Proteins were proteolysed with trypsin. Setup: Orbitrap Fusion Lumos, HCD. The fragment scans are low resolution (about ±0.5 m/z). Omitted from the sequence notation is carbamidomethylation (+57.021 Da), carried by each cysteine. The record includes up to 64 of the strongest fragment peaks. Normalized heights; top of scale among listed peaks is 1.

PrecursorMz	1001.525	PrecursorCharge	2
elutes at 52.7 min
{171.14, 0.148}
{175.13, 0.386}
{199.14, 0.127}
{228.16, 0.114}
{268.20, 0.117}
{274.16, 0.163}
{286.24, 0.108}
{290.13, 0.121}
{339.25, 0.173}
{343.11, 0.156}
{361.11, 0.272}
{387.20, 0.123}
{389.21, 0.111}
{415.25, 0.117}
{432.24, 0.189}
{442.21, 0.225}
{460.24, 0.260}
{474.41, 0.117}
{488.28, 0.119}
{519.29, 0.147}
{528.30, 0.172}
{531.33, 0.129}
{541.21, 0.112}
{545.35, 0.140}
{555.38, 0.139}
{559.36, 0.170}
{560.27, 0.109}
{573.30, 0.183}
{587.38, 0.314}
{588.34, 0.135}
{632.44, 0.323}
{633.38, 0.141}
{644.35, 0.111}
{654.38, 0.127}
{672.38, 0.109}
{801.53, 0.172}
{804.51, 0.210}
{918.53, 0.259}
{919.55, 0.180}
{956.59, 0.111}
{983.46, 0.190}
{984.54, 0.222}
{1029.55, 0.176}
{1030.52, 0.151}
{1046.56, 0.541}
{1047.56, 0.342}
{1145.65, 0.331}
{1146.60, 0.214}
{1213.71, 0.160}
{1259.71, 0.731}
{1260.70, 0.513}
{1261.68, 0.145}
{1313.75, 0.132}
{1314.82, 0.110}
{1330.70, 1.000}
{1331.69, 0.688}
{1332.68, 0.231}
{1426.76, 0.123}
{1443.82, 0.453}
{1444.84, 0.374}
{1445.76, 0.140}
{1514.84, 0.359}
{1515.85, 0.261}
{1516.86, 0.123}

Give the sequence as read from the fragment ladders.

The 2+ precursor at m/z 1001.525 corresponds to a neutral mass of 2001.035 Da.

The y-ion series, read from the C-terminus, with a start of 19.018 (water plus a proton):
y1 175.13: +156.11 = R
y2 274.16: +99.03 = V
y4 432.24: +158.08 = a gap (could be A + S, or G + T, in either order)
y5 519.29: +87.05 = S
y6 632.44: +113.15 = L/I
y8 804.51: +172.07 = a gap (could be A + T, or D + G, in either order)
y9 918.53: +114.02 = N
y10 1046.56: +128.03 = K/Q
y11 1145.65: +99.09 = V
y12 1259.71: +114.06 = N
y13 1330.70: +70.99 = A
y14 1443.82: +113.12 = L/I
y15 1514.84: +71.02 = A
Between the last y ion and the whole peptide (MH+): 487.20 = an open gap

b series (read from the N-terminus; start 1.007, a proton):
b2 199.14: +198.13 = a gap (could be P + T, or V + V, in either order)
b3 286.24: +87.10 = S
b5 488.28: +202.04 = a gap (could be A + M, or D + S, or T + T, in either order)
b6 559.36: +71.08 = A
b7 672.38: +113.02 = L/I
b? 956.59: +284.21 = a gap (could be F + H, or H + M(+15.99), or K/Q + R, in either order)

That gives {198.13}S{202.04}ALANV(K/Q)N{172.07}LS{158.08}VR; these steps do not settle the rest. Leu and Ile weigh the same, so both are written L.

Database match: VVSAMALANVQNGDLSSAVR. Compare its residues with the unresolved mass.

Gap 198.13 -> VV (198.137)
Gap 202.04 -> AM (202.078)
Gap 172.07 -> GD (172.048)
Gap 158.08 -> SA (158.069)
Peptide mass: 2001.031 Da (calculated).

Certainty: 99%
Marked peaks:
y13 1330.70
y12 1259.71
y13 iso1 1331.69
y10 1046.56
y12 iso1 1260.70
y14 1443.82
y1 175.13
y14 iso1 1444.84
y15 1514.84
y10 iso1 1047.56
y11 1145.65
y6 632.44
y15 iso1 1515.85
a5 460.24
y9 918.53
y11 iso1 1146.60
y8 804.51
y4 432.24
y11++ 573.30
y9 iso1 919.55
y10-NH3 1029.55
b4-H2O 339.25
b6 559.36
y2 274.16
a2 171.14
y5 519.29
y6 iso1 633.38
y13-NH3 1313.75
a6 531.33
b2 199.14
b7-H2O 654.38
y14-NH3 1426.76
b5 488.28
y4-NH3 415.25
b3-H2O 268.20
a7 644.35
b10 956.59
y13-NH3 iso1 1314.82
b7 672.38
b3 286.24